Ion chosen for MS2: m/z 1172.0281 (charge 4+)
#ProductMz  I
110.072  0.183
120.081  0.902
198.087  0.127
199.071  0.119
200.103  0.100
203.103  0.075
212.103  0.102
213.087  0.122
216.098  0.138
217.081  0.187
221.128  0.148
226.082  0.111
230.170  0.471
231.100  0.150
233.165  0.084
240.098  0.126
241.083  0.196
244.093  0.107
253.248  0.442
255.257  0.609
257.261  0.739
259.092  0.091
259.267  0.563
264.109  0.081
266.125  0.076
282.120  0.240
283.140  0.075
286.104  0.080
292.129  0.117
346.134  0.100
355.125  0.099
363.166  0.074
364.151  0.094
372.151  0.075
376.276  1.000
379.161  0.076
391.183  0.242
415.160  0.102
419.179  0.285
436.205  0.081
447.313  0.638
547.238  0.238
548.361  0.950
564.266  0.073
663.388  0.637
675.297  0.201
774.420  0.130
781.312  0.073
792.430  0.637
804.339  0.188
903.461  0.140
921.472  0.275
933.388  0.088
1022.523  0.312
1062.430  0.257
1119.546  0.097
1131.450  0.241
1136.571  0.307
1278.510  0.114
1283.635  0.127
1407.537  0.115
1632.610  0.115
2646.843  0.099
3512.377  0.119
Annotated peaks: 376.28: y1; 447.31: y2; 548.36: y3; 663.39: y4; 792.43: y5; 921.47: y6; 1022.52: y7; 1136.57: y8; 1283.64: y9; 282.12: b3; 419.18: b4; 547.24: b5; 675.30: b6; 774.42: y5-H2O; 903.46: y6-H2O; 1119.55: y8-NH3; 264.11: b3-H2O; 1131.45: b10-NH3; 391.18: a4; 198.09: int. NT-H2O; 199.07: int. ES-H2O; 200.10: int. AQ; 203.10: int. TE-CO; 213.09: int. TE-H2O; 216.10: int. NT; 217.08: int. ES; 226.08: int. NE-H2O; 231.10: int. TE; 241.08: int. EE-H2O; 244.09: int. NE; 259.09: int. EE; 266.13: int. HQ; 292.13: int. SGF; 363.17: int. TFN; 364.15: int. SEF; 372.15: int. EQN; 379.16: int. SGFS; 415.16: int. NEGN; 110.07: imm. H; 120.08: imm. F; 230.17: cleaved tag
Peptide candidates:
- SGHHQQQEESEEQNEGNSVLSGFSSEFLAQTFNTEEDTAK(+229.16) (90%)
Mods: a TMT 6/10/11-plex tag on K40; Molecular formula: C193[13C]4H295N54[15N]O78; Monoisotopic mass: 4684.0912 Da; Cleavages seen: 13 of 39; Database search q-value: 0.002; Protein match: Cupin type-1 domain-containing protein (KIW84_061509, A0A9D5A2F4); Protein positions: 218-257; Organism: Pisum sativum; Neutral mass: 4684.083 Da

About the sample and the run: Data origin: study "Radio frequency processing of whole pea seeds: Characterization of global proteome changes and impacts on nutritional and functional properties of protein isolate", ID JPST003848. The sample is from Lathyrus oleraceus subsp. oleraceus. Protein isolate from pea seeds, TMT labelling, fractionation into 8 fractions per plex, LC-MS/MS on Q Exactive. Experimental condition: material: seed protein isolate. Enzyme used for proteolysis: trypsin. Spectra were acquired on Q Exactive.